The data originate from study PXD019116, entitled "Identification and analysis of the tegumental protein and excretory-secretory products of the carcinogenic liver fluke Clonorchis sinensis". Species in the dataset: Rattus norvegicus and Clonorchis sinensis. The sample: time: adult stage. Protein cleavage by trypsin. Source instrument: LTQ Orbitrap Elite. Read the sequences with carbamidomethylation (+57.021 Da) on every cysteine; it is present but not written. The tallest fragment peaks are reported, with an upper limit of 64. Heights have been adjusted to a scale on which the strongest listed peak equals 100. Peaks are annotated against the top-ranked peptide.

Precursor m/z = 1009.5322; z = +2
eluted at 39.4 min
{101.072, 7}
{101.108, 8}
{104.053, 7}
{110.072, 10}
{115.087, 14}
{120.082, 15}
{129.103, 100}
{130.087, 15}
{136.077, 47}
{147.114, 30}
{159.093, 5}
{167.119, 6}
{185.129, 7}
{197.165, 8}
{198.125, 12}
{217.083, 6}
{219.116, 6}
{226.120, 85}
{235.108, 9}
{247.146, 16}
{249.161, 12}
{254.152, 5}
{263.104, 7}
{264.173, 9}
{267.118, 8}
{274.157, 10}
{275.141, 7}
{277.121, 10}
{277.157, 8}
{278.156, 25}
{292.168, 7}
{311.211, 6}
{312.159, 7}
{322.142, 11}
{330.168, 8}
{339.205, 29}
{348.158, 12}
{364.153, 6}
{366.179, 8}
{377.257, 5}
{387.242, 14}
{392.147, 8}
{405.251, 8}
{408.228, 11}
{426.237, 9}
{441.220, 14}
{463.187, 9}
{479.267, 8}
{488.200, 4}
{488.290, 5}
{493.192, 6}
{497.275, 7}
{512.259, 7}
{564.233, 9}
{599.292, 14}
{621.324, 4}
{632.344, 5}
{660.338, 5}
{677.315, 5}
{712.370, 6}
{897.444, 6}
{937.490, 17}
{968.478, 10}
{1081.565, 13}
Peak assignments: 147.114 = y1 +K, 278.156 = y2 +M, 441.220 = y3 +Y, 512.259 = y4 +A, 599.292 = y5 +S, 712.370 = y6 +I, 937.490 = y8 +PQ, 292.168 = b2 +KY, 405.251 = b3 +L, 621.324 = b5 +TD, 897.444 = b7 +FE, 968.478 = b8 +A, 1081.565 = b9 +L, 129.103 = y1-H2O, 130.087 = y1-NH3, 274.157 = b2-H2O, 275.141 = b2-NH3, 387.242 = b3-H2O, 488.290 = b4-H2O, 101.108 = a1, 264.173 = a2, 377.257 = a3, 312.159 = internal LTD-H2O, 322.142 = internal SAY, 330.168 = internal LTD, 339.205 = internal LPQ, 348.158 = internal FEA, 364.153 = internal TDF, 392.147 = internal DFE, 426.237 = internal PQIS, 463.187 = internal DFEA, 497.275 = internal PQISA, 660.338 = internal PQISAY, 101.072 = imm Q, 104.053 = imm M, 120.082 = imm F, 136.077 = imm Y
Peptide call: KYLTDFEALPQISAYMK
Estimated confidence: high, 99%
Modifications: none
Chemical formula: C94H144N20O27S
Explained intensity: 64%
Precursor neutral mass: 2017.050 Da
Order not shown by the fragments: K1-Y2, T4-D5, F6-E7, P10-Q11